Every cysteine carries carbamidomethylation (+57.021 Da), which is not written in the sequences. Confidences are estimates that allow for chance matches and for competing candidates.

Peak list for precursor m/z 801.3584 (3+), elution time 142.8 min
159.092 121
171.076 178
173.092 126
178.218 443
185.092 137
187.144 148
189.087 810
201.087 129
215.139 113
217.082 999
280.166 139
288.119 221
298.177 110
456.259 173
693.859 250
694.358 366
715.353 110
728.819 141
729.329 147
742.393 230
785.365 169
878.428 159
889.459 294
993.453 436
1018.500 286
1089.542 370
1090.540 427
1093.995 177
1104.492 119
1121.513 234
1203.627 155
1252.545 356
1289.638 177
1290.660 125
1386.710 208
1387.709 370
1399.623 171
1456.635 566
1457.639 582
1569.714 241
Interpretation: SEAEDTSLLGFMQDYMQHATK [0.99]
Calculated monoisotopic mass: 2401.0566 Da
Error: -1.3 ppm
Matched intensity: 54%
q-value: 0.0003
Neutral mass: 2401.053 Da
Specificity: one end was not made by the enzyme
Marked peaks: 173.092 -> internal AT, 189.087 -> a2, 201.087 -> internal EA, 217.082 -> b2, 288.119 -> b3, 456.259 -> y4, 715.353 -> y6, 728.819 -> y12²⁺, 785.365 -> y13²⁺, 878.428 -> y7, 993.453 -> y8, 1104.492 -> y9-NH3, 1121.513 -> y9, 1252.545 -> y10, 1399.623 -> y11, 1456.635 -> y12, 1457.639 -> y12 iso1, 1569.714 -> y13

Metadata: Origin (species): Macaca mulatta. The sample: material: depleted plasma; health: cortical injury of primary motor cortex; time: 14 days after injury (before second infusion). Digestion enzyme: trypsin. Peptides were fragmented with HCD and the spectra were recorded on Orbitrap Fusion Lumos.